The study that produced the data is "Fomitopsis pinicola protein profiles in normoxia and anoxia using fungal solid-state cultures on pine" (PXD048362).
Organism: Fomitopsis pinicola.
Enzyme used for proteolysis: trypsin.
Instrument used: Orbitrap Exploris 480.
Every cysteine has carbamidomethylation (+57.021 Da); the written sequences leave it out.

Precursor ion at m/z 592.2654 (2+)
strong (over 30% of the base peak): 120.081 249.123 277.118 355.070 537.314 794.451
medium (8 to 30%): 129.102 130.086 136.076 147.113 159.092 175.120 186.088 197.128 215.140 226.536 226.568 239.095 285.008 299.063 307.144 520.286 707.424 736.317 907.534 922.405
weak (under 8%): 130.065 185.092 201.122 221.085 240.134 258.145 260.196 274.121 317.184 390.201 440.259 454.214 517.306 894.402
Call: [Acetyl]-AANASCIFCK
Confidence: strong
Next best: none found
Modified residues: acetylation on the N-terminus
Molecular formula: C49H78N14O16S2
Calculated monoisotopic mass: 1182.5162 Da
Precursor mass error: +0.1 ppm
Intensity explained: 16%
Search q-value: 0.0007
Measured neutral mass: 1182.516 Da
Order taken from the database: A1-A2, N3-I7
Fragment ions: 147.113 [y(1)]; 307.144 [y(2)]; 454.214 [y(3)]; 185.092 [b(2)]; 129.102 [y(1)-H2O]; 130.086 [y(1)-NH3]; 120.081 [immonium F]